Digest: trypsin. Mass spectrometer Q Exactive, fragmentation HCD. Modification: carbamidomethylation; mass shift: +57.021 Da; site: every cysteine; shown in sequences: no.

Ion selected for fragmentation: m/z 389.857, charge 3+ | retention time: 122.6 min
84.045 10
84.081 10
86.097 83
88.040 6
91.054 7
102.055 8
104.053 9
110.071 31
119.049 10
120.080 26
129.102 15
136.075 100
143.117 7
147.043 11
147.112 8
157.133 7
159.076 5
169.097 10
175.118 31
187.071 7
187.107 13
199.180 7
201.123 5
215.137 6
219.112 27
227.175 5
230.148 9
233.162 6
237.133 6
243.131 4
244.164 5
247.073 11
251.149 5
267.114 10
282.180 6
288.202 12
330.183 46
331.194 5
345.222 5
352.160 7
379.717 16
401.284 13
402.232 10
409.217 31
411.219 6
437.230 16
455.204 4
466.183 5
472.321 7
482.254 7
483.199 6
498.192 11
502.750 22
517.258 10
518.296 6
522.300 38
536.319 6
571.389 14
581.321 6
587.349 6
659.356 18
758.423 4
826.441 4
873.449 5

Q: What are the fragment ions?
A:
Imm-L/I: 86.097
Imm-D: 88.040
Imm-M: 104.053
Imm-H: 110.071
Imm-Y: 136.075
y1: 175.118
int VH: 237.133
int MD: 247.073
int HI: 251.149
a2: 267.114
y5++: 330.183
int DVH: 352.160
y6++: 379.717
y3: 409.217
y7++: 437.230
int MDVH: 483.199
y8++: 502.750
y4: 522.300
y5: 659.356
y6: 758.423
y7: 873.449

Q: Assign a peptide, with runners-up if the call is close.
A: YMDVHIAYR 0.99

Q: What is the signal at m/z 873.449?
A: That's y7 at m/z 873.449, in other words the last 7 residues (DVHIAYR), charge 1+.

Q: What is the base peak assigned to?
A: m/z 136.075 is Imm-Y: the immonium ion of tyrosine.

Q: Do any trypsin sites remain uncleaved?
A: Zero missed sites.

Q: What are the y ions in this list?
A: y1, y3, y4, y5, y6, y7 and y8.